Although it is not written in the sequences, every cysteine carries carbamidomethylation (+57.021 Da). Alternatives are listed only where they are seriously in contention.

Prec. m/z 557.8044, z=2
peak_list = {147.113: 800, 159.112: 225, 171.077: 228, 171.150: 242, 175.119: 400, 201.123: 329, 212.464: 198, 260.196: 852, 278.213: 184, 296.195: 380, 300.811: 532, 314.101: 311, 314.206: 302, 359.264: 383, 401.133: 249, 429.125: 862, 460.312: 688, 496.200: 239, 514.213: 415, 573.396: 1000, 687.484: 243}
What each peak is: y1 +K at 147.11; y2 +L at 260.20; y3 +V at 359.26; y4 +T at 460.31; y5 +L at 573.40; b3 +[Gln->pyro-Glu]-QSD at 314.10; b4 +D at 429.13; a2 at 171.08; a4 at 401.13; int(TV) at 201.12; int(LTV-H2O) at 296.20; int(LTV) at 314.21
Peptide call: [Gln->pyro-Glu]-QSDDILTVLK
Confidence: 99%
Modifications: cyclisation to pyroglutamate on the N-terminus
Theoretical neutral mass: 1113.5918 Da
Error: +2.2 ppm
Matched intensity: 70%
Bonds covered: 7 of 9
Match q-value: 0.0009
Source protein: IQ motif containing GTPase activating protein 2 (Iqgap2, A0A8I6AM38)
Measured neutral mass: 1113.594 Da
Stretches of unproven order: Q1-D3

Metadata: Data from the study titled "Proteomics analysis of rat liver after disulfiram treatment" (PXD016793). This sample is of Rattus norvegicus origin. Experimental condition: strain: Sprague-Dawley; material: liver; treatment: disulfiram; dose: 100 mg/kg body weight; medium: standard diet; time: 12 weeks. The digesting enzyme was trypsin. Instrument = Q Exactive; fragmentation = HCD.